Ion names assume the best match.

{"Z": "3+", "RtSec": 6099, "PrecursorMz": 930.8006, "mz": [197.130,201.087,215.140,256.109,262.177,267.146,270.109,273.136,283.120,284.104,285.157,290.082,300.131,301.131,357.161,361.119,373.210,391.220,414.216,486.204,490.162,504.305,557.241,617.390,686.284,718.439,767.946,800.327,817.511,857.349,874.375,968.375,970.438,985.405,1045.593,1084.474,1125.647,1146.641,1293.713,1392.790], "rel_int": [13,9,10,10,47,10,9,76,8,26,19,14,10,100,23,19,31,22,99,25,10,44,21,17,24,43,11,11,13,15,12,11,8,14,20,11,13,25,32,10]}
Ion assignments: int PV = 197.130, int EA = 201.087, int TI = 215.140, y2 = 262.177, a2 = 273.136, b2-H2O = 283.120, b2-NH3 = 284.104, int GQV = 285.157, int C[Carbamidomethyl]E = 290.082, int NGQ = 300.131, b2 = 301.131, int PVC[Carbamidomethyl] = 357.161, int C[Carbamidomethyl]EA = 361.119, y3-H2O = 373.210, y3 = 391.220, b3 = 414.216, int PVC[Carbamidomethyl]E = 486.204, int C[Carbamidomethyl]EAE = 490.162, y4 = 504.305, int PVC[Carbamidomethyl]EA = 557.241, y5 = 617.390, int PVC[Carbamidomethyl]EAE = 686.284, y6 = 718.439, y7 = 817.511, y9 = 1045.593, y10 = 1146.641, y11 = 1293.713, y12 = 1392.790
Match: NWLPVC[Carbamidomethyl]EAENGQVFTNNVTIIETK[Methyl], toss-up or NWLPVC[Carbamidomethyl]EAENGQVFTNNVTIIE[Methyl]TK, long shot
Neutral mass: 2789.380 Da

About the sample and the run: Species in the dataset: Candidatus Kuenenia stuttgartensis and Candidatus Brocadia sapporoensis. Experimental condition: material: enrichment culture biomass. The digesting enzyme was trypsin. Setup: Q Exactive, HCD.